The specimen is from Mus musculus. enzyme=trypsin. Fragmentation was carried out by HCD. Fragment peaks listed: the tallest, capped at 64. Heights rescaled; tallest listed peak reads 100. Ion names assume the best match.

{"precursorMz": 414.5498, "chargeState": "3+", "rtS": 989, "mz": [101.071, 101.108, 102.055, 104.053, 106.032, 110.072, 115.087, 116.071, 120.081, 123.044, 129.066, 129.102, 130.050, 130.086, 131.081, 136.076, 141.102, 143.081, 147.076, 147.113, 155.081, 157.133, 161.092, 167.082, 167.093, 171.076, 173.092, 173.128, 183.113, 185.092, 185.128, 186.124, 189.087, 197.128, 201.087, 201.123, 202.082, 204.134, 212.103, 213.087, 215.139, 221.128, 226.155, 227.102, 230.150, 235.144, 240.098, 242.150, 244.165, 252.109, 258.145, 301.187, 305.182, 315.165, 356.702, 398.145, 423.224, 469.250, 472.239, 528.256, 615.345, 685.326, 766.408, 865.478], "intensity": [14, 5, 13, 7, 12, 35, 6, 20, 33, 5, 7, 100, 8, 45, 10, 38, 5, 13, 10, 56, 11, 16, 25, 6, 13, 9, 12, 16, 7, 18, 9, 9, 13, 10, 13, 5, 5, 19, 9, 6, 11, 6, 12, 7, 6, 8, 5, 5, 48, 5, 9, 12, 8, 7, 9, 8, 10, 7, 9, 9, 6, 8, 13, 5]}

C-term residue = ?
The residue is lysine (K).

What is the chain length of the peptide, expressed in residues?
A total of 11 residues.

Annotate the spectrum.
y1+ +K: 147.113
y3+ +FE: 423.224
y6+ +NTK: 766.408
y7+ +V: 865.478
b2+ +TS: 189.087
y1-H2O+: 129.102
y1-NH3+: 130.086
y2-H2O+: 258.145
b2-H2O+: 171.076
a2+: 161.092
int TVN: 315.165
imm(K): 101.108
imm(E): 102.055
imm(F): 120.081

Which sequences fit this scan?
TSSTVNTKFEK
Match confidence: 99%
Runners-up: none found

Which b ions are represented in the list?
b2.

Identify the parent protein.
Sodium bicarbonate cotransporter 3 (Slc4a7, Q8BTY2), residues 29 to 39.

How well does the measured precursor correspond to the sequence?
Calculation gives m/z 414.5506, hence an error of -1.9 ppm.

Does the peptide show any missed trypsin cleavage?
1 missed, following K8.